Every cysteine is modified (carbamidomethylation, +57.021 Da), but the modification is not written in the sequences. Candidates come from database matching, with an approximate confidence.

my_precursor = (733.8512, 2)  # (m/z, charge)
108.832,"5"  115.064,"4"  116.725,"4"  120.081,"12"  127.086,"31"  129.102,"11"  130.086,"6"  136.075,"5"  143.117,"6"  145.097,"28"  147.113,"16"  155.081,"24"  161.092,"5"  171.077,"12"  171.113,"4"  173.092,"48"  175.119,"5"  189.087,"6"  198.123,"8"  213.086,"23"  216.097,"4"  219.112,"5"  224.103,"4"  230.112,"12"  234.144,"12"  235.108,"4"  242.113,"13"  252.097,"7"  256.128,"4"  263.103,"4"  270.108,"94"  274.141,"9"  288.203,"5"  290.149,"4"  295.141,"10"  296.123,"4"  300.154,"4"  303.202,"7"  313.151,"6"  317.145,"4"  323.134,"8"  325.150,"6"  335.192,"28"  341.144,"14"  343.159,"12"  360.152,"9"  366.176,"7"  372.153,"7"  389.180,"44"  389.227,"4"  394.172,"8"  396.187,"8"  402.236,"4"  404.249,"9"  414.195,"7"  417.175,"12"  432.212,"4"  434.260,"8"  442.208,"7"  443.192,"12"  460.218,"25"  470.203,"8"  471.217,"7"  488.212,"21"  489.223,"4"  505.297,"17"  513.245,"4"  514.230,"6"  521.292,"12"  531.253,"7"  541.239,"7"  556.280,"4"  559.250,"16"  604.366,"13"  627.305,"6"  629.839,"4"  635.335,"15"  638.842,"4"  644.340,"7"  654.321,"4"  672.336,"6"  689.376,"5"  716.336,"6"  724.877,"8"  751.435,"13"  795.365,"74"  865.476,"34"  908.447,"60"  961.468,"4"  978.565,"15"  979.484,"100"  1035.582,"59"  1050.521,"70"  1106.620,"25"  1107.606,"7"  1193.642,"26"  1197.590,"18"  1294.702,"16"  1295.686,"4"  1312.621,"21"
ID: GPDFAAICNSVTSK
Conf.: 0.99
Other possibilities: nothing close
PTMs: only the fixed ones
Chemical formula: C62H99N17O22S
Monoisotopic mass: 1465.6871 Da
Bond coverage: 12 of 13
Observed mass: 1465.688 Da
Fragment matches: 147.113: y(1); 234.144: y(2); 335.192: y(3); 434.260: y(4); 521.292: y(5); 635.335: y(6); 795.365: y(7); 908.447: y(8); 979.484: y(9); 1050.521: y(10); 1197.590: y(11); 1312.621: y(12); 155.081: b(2); 270.108: b(3); 417.175: b(4); 488.212: b(5); 559.250: b(6); 672.336: b(7); 129.102: y(1)-H2O; 130.086: y(1)-NH3; 389.180: y(7)-H2O++; 961.468: y(9)-H2O; 252.097: b(3)-H2O; 470.203: b(5)-H2O; 541.239: b(6)-H2O; 654.321: b(7)-H2O; 127.086: a(2); 242.113: a(3); 460.218: a(5); 531.253: a(6); 644.340: a(7); 161.092: internal TS-CO; 171.077: internal TS-H2O; 189.087: internal TS; 213.086: internal PD; 219.112: internal FA; 235.108: internal DF-CO; 263.103: internal DF; 290.149: internal FAA; 360.152: internal PDF; 120.081: Imm-F

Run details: Organism: Marchantia polymorpha. Conditions of this sample: run type: fraction series; material: thallus with rhizoids; pooled conditions: Tak-1, Tak-2, Mpfer-1, Mpmri-1; extract: strong cation exchange fractionation; fraction: SCX fraction 6. Enzyme: trypsin. Fragmentation was carried out by HCD, with Q Exactive Plus as the instrument.